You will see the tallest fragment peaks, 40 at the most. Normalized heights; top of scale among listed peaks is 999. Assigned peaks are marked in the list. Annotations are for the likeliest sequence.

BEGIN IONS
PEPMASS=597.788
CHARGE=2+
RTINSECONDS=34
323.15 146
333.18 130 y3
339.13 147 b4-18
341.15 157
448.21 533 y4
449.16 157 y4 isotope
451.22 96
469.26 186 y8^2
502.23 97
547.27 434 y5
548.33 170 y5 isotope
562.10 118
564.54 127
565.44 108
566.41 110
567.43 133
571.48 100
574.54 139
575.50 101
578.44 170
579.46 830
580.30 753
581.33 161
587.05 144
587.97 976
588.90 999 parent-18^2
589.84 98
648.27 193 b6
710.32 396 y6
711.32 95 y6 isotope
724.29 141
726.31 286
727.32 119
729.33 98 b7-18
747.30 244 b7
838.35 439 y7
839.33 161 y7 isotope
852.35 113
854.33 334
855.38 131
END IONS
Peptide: [+42.0106]-GGTVQYVDASR [favoured]

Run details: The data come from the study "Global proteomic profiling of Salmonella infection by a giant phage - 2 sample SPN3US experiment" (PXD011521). Digested with trypsin. Spectra from LTQ Orbitrap Velos. Fragment masses are of low resolution, good to about 0.5 m/z.